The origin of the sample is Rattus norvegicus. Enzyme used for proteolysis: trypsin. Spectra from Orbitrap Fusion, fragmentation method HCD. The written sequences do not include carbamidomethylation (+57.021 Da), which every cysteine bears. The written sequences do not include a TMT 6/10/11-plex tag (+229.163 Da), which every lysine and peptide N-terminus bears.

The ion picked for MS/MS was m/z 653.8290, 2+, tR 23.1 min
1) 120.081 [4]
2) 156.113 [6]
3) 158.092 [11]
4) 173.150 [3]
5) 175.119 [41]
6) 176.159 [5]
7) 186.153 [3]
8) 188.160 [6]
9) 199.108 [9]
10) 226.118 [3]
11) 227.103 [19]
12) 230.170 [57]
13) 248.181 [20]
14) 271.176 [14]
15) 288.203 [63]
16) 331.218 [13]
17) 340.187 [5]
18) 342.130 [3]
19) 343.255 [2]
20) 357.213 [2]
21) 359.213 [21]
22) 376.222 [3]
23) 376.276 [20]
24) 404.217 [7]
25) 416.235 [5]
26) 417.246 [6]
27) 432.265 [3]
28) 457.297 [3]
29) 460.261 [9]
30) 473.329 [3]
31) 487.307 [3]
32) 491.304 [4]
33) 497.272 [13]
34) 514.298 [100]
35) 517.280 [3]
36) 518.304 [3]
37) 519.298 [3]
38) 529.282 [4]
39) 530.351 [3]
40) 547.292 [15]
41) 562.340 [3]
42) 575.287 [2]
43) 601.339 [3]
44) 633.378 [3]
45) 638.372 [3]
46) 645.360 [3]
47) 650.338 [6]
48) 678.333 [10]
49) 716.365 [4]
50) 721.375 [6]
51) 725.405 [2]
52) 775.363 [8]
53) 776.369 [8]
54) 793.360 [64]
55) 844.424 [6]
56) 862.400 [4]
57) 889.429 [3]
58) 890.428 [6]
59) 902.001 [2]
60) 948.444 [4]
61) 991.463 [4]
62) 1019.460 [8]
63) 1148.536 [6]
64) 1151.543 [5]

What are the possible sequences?
ETSMDPELR
Posterior probability: 99%
Alternatives: n/a

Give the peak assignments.
175.12 is y1, 288.20 is y2, 417.25 is y3, 514.30 is y4, 948.44 is y8, 359.21 is b1, 460.26 is b2, 547.29 is b3, 678.33 is b4, 793.36 is b5, 1019.46 is b7, 158.09 is y1-17, 271.18 is y2-17, 497.27 is y4-17, 529.28 is b3-18, 331.22 is a1, 432.27 is a2, 519.30 is a3, 650.34 is a4, 991.46 is a7, 199.11 is int PE-28, 227.10 is int PE, 340.19 is int PEL, 342.13 is int DPE, 230.17 is whole tag

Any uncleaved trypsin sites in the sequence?
Zero missed sites.

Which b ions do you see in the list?
b1, b2, b3, b4, b5 and b7.

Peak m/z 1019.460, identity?
The signal at m/z 1019.460 is annotated b7: the first 7 residues (ETSMDPE), charge 1+.

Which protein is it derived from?
Sepiapterin reductase (Spr, P18297), residues 212 to 220; the same sequence is also encoded elsewhere (other genes: 1).